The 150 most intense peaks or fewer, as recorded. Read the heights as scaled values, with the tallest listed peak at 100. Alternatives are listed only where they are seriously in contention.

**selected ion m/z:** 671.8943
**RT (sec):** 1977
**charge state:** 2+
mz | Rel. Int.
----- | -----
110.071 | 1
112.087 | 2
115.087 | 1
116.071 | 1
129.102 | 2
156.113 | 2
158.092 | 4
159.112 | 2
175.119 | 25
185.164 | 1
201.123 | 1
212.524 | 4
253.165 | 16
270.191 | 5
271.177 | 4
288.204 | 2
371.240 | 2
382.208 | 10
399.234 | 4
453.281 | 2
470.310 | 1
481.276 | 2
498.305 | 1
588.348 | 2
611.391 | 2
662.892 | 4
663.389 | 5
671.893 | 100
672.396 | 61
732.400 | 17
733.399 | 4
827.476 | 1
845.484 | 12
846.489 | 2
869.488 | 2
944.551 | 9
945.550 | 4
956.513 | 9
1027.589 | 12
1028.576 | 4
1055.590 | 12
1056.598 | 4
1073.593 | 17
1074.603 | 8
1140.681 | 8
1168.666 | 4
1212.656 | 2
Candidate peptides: {"IREVIGSGGSVIR": "99%"}
Modified residues: none
Molecular formula: C57H103N19O18
Monoisotopic mass: 1341.7728 Da
Cleavages seen: 9 of 12
Precursor neutral mass: 1341.774 Da
Explained peaks: {"671.893": "precursor^2", "672.396": "precursor^2 isotope", "175.119": "y1", "1073.593": "y11", "732.400": "y8", "253.165": "b2-NH3", "845.484": "y9", "1055.590": "b11", "1027.589": "a11", "382.208": "b3-NH3", "956.513": "b10", "944.551": "y10", "1140.681": "a12", "1074.603": "y11 isotope", "663.389": "precursor-NH3^2", "270.191": "b2", "662.892": "precursor-H2O^2", "271.177": "y2-NH3", "733.399": "y8 isotope", "399.234": "b3", "158.092": "y1-NH3", "945.550": "y10 isotope", "1168.666": "b12", "1056.598": "b11 isotope", "1212.656": "y12-NH3", "846.489": "y9 isotope", "481.276": "b4-NH3", "112.087": "imm R-NH3", "288.204": "y2", "611.391": "b5", "371.240": "a3", "588.348": "y6", "869.488": "b9", "470.310": "a4", "827.476": "y9-H2O", "498.305": "b4"}

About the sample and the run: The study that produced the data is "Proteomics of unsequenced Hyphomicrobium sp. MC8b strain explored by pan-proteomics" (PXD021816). The material is from Hyphomicrobium sp. MC8b. Sample details: strain: MC8b; material: cells; medium: mineral minimal medium; time: exponential phase; genome: PRJEB40967. The digest was prepared with trypsin. Instrument: Q Exactive HF.